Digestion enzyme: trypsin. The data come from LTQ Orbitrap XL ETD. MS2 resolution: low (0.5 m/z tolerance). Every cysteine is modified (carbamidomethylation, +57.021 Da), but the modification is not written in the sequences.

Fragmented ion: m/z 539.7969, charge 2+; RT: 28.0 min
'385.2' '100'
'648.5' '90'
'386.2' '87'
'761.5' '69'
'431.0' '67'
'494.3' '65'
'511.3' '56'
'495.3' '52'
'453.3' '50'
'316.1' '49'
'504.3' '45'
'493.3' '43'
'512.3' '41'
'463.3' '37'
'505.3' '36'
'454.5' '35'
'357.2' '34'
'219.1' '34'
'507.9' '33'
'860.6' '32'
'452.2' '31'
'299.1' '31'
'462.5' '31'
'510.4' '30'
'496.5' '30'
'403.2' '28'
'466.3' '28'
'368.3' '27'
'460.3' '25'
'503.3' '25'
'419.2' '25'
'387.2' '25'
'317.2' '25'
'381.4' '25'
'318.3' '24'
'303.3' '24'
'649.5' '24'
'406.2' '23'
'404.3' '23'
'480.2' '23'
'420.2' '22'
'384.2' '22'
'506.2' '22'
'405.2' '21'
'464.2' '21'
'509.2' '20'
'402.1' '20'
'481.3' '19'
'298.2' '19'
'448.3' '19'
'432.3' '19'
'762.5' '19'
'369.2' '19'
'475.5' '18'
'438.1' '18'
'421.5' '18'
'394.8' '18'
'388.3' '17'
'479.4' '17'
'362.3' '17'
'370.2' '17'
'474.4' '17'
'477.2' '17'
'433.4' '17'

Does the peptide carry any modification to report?
No, none.

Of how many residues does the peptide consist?
The peptide has 9 residues.

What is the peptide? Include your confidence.
FAVITDEKR [probable]

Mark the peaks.
219.1 (b_2+); 303.3 (y_2+); 381.4 (y_6++); 431.0 (y_7++); 432.3 (y_3+); 466.3 (y_8++); 648.5 (y_5+); 649.5 (y_5+ iso1); 761.5 (y_6+); 762.5 (y_6+ iso1); 860.6 (y_7+)

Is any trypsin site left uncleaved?
Yes: after K8 (1 in all).

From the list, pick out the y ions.
y2, y3, y5, y6, y7 and y8.

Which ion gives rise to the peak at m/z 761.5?
mz=761.5; ion=y_6+; description=the last 6 residues (ITDEKR), charge 1+